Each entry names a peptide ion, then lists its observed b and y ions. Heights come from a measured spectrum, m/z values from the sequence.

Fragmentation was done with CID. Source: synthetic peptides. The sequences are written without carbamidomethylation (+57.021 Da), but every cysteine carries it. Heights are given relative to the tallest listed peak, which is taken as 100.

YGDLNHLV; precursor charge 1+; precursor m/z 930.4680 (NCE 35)
368.229 : 5 <y3+>, 482.272 : 2 <y4+>, 563.246 : 1 <b5+>, 595.356 : 4 <y5+>, 700.305 : 34 <b6+>
710.383 : 3 <y6+>, 767.405 : 1 <y7+>, 813.389 : 100 <b7+>

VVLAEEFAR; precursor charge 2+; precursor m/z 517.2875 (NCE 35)
175.119 : 6 <y1+>, 199.144 : 25 <b2+>, 246.156 : 6 <y2+>, 261.637 : 2 <y4++>, 312.228 : 13 <b3+>
326.158 : 1 <y5++>, 383.265 : 9 <b4+>, 393.224 : 8 <y3+>, 418.219 : 26 <y7++>, 467.753 : 5 <y8++>
522.267 : 3 <y4+>, 641.350 : 5 <b6+>, 651.310 : 29 <y5+>, 722.347 : 33 <y6+>, 788.419 : 51 <b7+>
835.431 : 100 <y7+>, 859.456 : 5 <b8+>, 934.499 : 2 <y8+>

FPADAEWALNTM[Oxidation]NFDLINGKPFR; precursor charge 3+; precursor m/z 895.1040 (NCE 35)
302.682 : 9 <y5++>, 316.166 : 14 <b3+>, 322.187 : 14 <y2+>, 359.703 : 5 <y6++>, 416.245 : 9 <y7++>
419.240 : 77 <y3+>, 431.193 : 23 <b4+>, 472.787 : 23 <y8++>, 502.230 : 23 <b5+>, 530.301 : 18 <y9++>
547.335 : 23 <y4+>, 604.357 : 68 <y5+>, 631.272 : 45 <b6+>, 660.857 : 36 <y11++>, 718.399 : 64 <y6+>
734.374 : 41 <y12++>, 784.898 : 50 <y13++>, 817.352 : 45 <b7+>, 831.484 : 91 <y7+>, 841.920 : 59 <y14++>
888.389 : 9 <b8+>, 933.980 : 45 <y16++>, 944.568 : 59 <y8+>, 1001.473 : 59 <b9+>, 1027.020 : 36 <y17++>
1059.595 : 55 <y9+>, 1091.541 : 100 <y18++>, 1115.516 : 36 <b10+>, 1127.060 : 18 <y19++>, 1181.562 : 18 <b21++>
1184.573 : 82 <y20++>, 1206.663 : 45 <y10+>, 1216.563 : 23 <b11+>, 1220.092 : 45 <y21++>, 1255.096 : 14 <b22++>
1268.618 : 9 <y22++>, 1320.706 : 18 <y11+>, 1363.599 : 23 <b12+>, 1477.642 : 9 <b13+>, 1739.737 : 9 <b15+>

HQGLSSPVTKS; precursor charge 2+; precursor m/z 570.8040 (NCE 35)
234.145 : 10 <y2+>, 266.125 : 25 <b2+>, 305.651 : 3 <b6++>, 323.146 : 2 <b3+>, 335.193 : 13 <y3+>
354.177 : 2 <b7++>, 403.711 : 3 <b8++>, 409.735 : 2 <y8++>, 434.261 : 2 <y4+>, 436.230 : 16 <b4+>
438.245 : 4 <y9++>, 454.235 : 13 <b9++>, 502.275 : 17 <y10++>, 518.283 : 73 <b10++>, 523.262 : 14 <b5+>
531.314 : 19 <y5+>, 610.294 : 10 <b6+>, 618.346 : 9 <y6+>, 705.378 : 17 <y7+>, 707.347 : 2 <b7+>
806.416 : 78 <b8+>, 818.462 : 7 <y8+>, 875.483 : 100 <y9+>, 907.463 : 54 <b9+>, 1003.542 : 22 <y10+>

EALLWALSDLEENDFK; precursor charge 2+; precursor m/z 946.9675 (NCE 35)
294.181 : 5 <y2+>, 314.171 : 5 <b3+>, 409.208 : 12 <y3+>, 427.255 : 6 <b4+>, 523.251 : 14 <y4+>
605.285 : 1 <y10++>, 613.334 : 15 <b5+>, 640.804 : 3 <y11++>, 652.294 : 29 <y5+>, 684.372 : 27 <b6+>
733.844 : 5 <y12++>, 781.336 : 37 <y6+>, 790.386 : 7 <y13++>, 797.456 : 36 <b7+>, 846.928 : 12 <y14++>
882.446 : 5 <y15++>, 884.488 : 18 <b8+>, 894.420 : 19 <y7+>, 999.515 : 13 <b9+>, 1009.447 : 43 <y8+>
1096.479 : 100 <y9+>, 1112.599 : 19 <b10+>, 1209.563 : 53 <y10+>, 1241.641 : 17 <b11+>, 1280.600 : 62 <y11+>
1370.684 : 11 <b12+>, 1466.680 : 35 <y12+>, 1484.727 : 6 <b13+>, 1579.764 : 4 <y13+>, 1599.754 : 6 <b14+>
1692.848 : 1 <y14+>, 1746.822 : 6 <b15+>

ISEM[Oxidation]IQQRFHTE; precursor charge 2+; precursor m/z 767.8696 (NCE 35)
386.167 : 13 <y3+>, 477.201 : 9 <b4+>, 533.235 : 9 <y4+>, 590.285 : 9 <b5+>, 603.290 : 17 <y9++>
643.819 : 70 <b10++>, 667.812 : 22 <y10++>, 689.337 : 26 <y5+>, 694.343 : 100 <b11++>, 711.328 : 22 <y11++>
718.344 : 30 <b6+>, 817.395 : 22 <y6+>, 945.454 : 22 <y7+>, 1002.504 : 17 <b8+>, 1058.538 : 9 <y8+>
1149.572 : 39 <b9+>, 1286.631 : 4 <b10+>

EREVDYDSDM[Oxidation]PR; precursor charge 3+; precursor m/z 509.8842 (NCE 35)
267.621 : 3 <y4++>, 272.172 : 15 <y2+>, 311.137 : 13 <y5++>, 315.148 : 1 <b5++>, 368.650 : 9 <y6++>
396.680 : 8 <b6++>, 415.194 : 2 <b3+>, 419.207 : 11 <y3+>, 450.182 : 9 <y7++>, 454.193 : 23 <b7++>
497.709 : 100 <b8++>, 534.234 : 15 <y4+>, 555.223 : 5 <b9++>, 621.266 : 30 <y5+>, 628.740 : 11 <b10++>
629.289 : 22 <b5+>, 736.293 : 11 <y6+>, 792.352 : 7 <b6+>, 907.379 : 6 <b7+>

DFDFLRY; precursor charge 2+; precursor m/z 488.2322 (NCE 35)
182.081 : 12 <y1+>, 263.103 : 35 <b2+>, 338.182 : 19 <y2+>, 378.130 : 28 <b3+>, 397.695 : 9 <b6++>
430.719 : 2 <y6++>, 451.266 : 32 <y3+>, 525.198 : 12 <b4+>, 598.335 : 34 <y4+>, 638.282 : 10 <b5+>
713.362 : 100 <y5+>, 794.383 : 25 <b6+>

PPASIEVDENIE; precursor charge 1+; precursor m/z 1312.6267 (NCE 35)
466.266 : 9 <b5+>, 595.309 : 29 <b6+>, 619.257 : 1 <y5+>, 694.377 : 38 <b7+>, 718.325 : 2 <y6+>
809.404 : 99 <b8+>, 847.368 : 1 <y7+>, 938.447 : 34 <b9+>, 1047.484 : 1 <y9+>, 1052.490 : 45 <b10+>
1118.521 : 1 <y10+>, 1165.573 : 100 <b11+>, 1215.574 : 9 <y11+>

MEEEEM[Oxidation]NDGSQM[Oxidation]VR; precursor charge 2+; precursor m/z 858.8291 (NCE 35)
261.090 : 6 <b2+>, 274.187 : 11 <y2+>, 390.133 : 16 <b3+>, 421.223 : 35 <y3+>, 519.176 : 15 <b4+>
535.224 : 4 <y9++>, 549.281 : 36 <y4+>, 599.745 : 5 <y10++>, 636.313 : 29 <y5+>, 648.218 : 18 <b5+>
664.266 : 5 <y11++>, 693.335 : 100 <y6+>, 728.788 : 37 <y12++>, 793.309 : 9 <y13++>, 795.254 : 25 <b6+>
808.362 : 55 <y7+>, 909.296 : 14 <b7+>, 922.405 : 64 <y8+>, 1024.323 : 47 <b8+>, 1069.440 : 60 <y9+>
1081.345 : 8 <b9+>, 1168.377 : 12 <b10+>, 1198.483 : 55 <y10+>, 1296.435 : 15 <b11+>, 1327.525 : 29 <y11+>
1443.471 : 12 <b12+>, 1456.568 : 9 <y12+>, 1542.539 : 25 <b13+>

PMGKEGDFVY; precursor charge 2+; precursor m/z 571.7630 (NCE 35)
182.081 : 9 <y1+>, 229.101 : 9 <b2+>, 281.150 : 5 <y2+>, 286.122 : 4 <b3+>, 358.158 : 4 <b7++>
414.217 : 8 <b4+>, 428.218 : 3 <y3+>, 431.692 : 10 <b8++>, 481.226 : 100 <b9++>, 523.237 : 1 <y9++>
543.245 : 9 <y4+>, 600.266 : 3 <y5+>, 715.308 : 19 <b7+>, 729.309 : 1 <y6+>, 857.404 : 3 <y7+>
862.376 : 17 <b8+>, 914.425 : 45 <y8+>, 961.445 : 29 <b9+>, 1045.466 : 10 <y9+>

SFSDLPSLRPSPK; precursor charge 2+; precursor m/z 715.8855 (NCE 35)
235.108 : 4 <b2+>, 244.166 : 2 <y2+>, 322.140 : 2 <b3+>, 428.250 : 4 <y4+>, 437.167 : 11 <b4+>
441.264 : 10 <y8++>, 497.806 : 43 <y9++>, 550.251 : 7 <b5+>, 550.790 : 2 <b10++>, 555.319 : 4 <y10++>
584.352 : 9 <y5+>, 598.835 : 17 <y11++>, 642.833 : 1 <b12++>, 672.370 : 4 <y12++>, 697.436 : 8 <y6+>
784.468 : 6 <y7+>, 881.520 : 100 <y8+>, 994.604 : 15 <y9+>, 1003.521 : 12 <b9+>, 1109.631 : 4 <y10+>
1187.605 : 5 <b11+>, 1196.663 : 6 <y11+>